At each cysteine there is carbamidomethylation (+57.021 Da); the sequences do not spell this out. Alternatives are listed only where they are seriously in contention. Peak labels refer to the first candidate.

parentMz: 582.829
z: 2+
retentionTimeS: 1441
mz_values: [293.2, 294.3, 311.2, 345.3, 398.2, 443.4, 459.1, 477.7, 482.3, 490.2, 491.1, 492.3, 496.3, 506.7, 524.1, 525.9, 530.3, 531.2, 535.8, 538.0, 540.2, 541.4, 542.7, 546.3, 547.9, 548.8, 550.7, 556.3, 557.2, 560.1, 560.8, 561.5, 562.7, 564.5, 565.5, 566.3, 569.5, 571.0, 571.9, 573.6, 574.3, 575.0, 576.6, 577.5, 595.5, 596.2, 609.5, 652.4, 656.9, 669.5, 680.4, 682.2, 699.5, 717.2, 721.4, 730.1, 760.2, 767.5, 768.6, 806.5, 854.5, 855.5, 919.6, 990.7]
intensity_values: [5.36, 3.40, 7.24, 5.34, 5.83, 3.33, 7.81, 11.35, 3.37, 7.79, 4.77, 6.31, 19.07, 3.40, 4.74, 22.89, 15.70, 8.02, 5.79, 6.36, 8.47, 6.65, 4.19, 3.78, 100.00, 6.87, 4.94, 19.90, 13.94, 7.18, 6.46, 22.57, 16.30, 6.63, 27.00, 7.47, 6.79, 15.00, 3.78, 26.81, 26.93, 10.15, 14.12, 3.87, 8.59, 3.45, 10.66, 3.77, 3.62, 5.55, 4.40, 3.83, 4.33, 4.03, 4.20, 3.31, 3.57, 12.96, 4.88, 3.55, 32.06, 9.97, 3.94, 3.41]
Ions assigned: b3-H2O = 293.2, b3 = 311.2, b4 = 398.2, y9 2+ = 477.7, y4 = 496.3, y10 2+ = 525.9, b6 = 556.3, y5 = 609.5, b7-NH3 = 652.4, b7 = 669.5, y6 = 680.4, y7 = 767.5, y7 iso1 = 768.6, b8 = 806.5, y8 = 854.5, y8 iso1 = 855.5, b9 = 919.6, b10 = 990.7
Peptide: NPVSSALHLAR
Probability: 99%
Chemical formula: C50H85N17O15
Calculated monoisotopic mass: 1163.6411 Da
Residues the ladder does not order: none

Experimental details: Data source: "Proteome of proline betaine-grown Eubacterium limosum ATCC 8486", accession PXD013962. The sample is from Eubacterium limosum. The sample: strain: ATCC 8486; material: cells; medium: defined medium with 50 mM proline betaine; treatment: growth substrate proline betaine. Proteolytic enzyme: trypsin. MS instrument: Orbitrap Fusion. Fragment m/z values are accurate only to about 0.5.